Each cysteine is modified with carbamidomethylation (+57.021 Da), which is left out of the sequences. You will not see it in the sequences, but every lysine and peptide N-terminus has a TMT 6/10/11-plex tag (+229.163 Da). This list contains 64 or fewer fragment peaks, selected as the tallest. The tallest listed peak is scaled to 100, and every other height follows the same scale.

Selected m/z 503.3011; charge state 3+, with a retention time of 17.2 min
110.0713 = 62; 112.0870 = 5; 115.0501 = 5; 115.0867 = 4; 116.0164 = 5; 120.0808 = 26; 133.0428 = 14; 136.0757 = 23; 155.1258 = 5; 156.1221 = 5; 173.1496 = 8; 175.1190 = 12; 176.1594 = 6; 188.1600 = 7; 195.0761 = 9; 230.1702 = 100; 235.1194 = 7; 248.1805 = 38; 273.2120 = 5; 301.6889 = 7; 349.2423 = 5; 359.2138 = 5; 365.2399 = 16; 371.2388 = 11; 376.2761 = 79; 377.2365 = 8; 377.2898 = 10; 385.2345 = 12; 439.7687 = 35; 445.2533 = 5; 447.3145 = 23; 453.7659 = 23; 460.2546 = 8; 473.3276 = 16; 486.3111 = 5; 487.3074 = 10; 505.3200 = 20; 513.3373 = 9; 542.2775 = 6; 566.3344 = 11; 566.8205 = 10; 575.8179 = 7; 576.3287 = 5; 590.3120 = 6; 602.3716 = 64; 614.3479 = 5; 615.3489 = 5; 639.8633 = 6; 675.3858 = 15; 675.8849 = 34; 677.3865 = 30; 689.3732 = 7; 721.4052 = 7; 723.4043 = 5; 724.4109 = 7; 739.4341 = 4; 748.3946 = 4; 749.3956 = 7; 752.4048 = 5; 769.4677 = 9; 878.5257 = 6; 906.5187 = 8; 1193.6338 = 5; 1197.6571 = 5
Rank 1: VASPPPGAPEK
Confidence: 90%
Formula: C63[13C]8H116N14[15N]2O19 | Monoisotopic mass: 1506.8812 Da | Matched intensity: 34% | Backbone bonds with an ion: 4 of 10 | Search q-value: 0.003 | From protein: Striated muscle preferentially expressed protein kinase (SPEG, Q15772) | Residues: 2282-2292 | Observed mass: 1506.881 Da
Peaks accounted for:
110.0713 = 62 (?); 112.0870 = 5 (?); 115.0501 = 5 (?); 115.0867 = 4 (?); 116.0164 = 5 (?); 120.0808 = 26 (?); 133.0428 = 14 (?); 136.0757 = 23 (?); 155.1258 = 5 (?); 156.1221 = 5 (?); 173.1496 = 8 (?); 175.1190 = 12 (?); 176.1594 = 6 (?); 188.1600 = 7 (?); 195.0761 = 9 (?); 230.1702 = 100 (tag ion); 235.1194 = 7 (?); 248.1805 = 38 (?); 273.2120 = 5 (?); 301.6889 = 7 (y3^2+); 349.2423 = 5 (?); 359.2138 = 5 (?); 365.2399 = 16 (?); 371.2388 = 11 (?); 376.2761 = 79 (y1); 377.2365 = 8 (?); 377.2898 = 10 (?); 385.2345 = 12 (?); 439.7687 = 35 (?); 445.2533 = 5 (?); 447.3145 = 23 (?); 453.7659 = 23 (y7-H2O^2+); 460.2546 = 8 (?); 473.3276 = 16 (?); 486.3111 = 5 (?); 487.3074 = 10 (b3); 505.3200 = 20 (y2); 513.3373 = 9 (?); 542.2775 = 6 (?); 566.3344 = 11 (?); 566.8205 = 10 (?); 575.8179 = 7 (?); 576.3287 = 5 (?); 590.3120 = 6 (?); 602.3716 = 64 (y3); 614.3479 = 5 (?); 615.3489 = 5 (?); 639.8633 = 6 (?); 675.3858 = 15 (?); 675.8849 = 34 (?); 677.3865 = 30 (?); 689.3732 = 7 (?); 721.4052 = 7 (?); 723.4043 = 5 (?); 724.4109 = 7 (?); 739.4341 = 4 (?); 748.3946 = 4 (?); 749.3956 = 7 (?); 752.4048 = 5 (?); 769.4677 = 9 (?); 878.5257 = 6 (a8); 906.5187 = 8 (b8); 1193.6338 = 5 (?); 1197.6571 = 5 (?)

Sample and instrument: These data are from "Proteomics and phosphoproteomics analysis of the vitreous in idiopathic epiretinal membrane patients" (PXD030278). Source organism: Homo sapiens. Experimental condition: material: vitreous humor. The protein sample was treated with trypsin for digestion. Precursors were fragmented using HCD; instrument: Orbitrap Exploris 480.